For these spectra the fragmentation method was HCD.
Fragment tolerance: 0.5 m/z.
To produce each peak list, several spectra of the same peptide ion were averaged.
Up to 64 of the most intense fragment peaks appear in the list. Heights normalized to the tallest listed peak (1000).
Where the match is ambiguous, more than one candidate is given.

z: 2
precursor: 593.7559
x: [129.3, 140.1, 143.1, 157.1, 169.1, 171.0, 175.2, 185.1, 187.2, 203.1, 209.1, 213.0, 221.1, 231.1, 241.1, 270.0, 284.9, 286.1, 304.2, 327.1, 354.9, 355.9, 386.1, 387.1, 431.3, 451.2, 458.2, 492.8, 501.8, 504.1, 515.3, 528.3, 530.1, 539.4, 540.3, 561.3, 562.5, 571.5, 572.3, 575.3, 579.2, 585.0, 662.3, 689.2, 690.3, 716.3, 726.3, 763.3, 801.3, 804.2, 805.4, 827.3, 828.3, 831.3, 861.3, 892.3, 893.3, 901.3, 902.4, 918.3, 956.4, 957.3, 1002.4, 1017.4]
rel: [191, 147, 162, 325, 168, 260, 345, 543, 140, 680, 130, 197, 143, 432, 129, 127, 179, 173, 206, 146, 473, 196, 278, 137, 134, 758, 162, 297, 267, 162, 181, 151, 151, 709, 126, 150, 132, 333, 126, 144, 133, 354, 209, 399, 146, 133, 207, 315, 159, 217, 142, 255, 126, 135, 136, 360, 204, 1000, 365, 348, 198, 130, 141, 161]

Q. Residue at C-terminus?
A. That is arginine (R).

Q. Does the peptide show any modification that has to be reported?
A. The answer is yes: oxidation on M8.

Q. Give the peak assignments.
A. 203.1 [a2]; 231.1 [b2]; 585.0 [p-H2O²⁺]; 175.2 [y1]; 157.1 [y1-H2O]; 827.3 [y6]; 726.3 [y5]; 304.2 [y2-H2O]; 956.4 [y7]; 213.0 [b2-H2O]; 579.2 [y4]; 957.3 [y7+i]; 828.3 [y6+i]

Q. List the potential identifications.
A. TEETFEQM(+15.99)R (confident)

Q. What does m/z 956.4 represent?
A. For m/z 956.4, the assignment is y7: the last 7 residues (ETFEQMR), charge 1+.

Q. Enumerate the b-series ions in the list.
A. b2.

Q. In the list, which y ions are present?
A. y1, y4, y5, y6 and y7.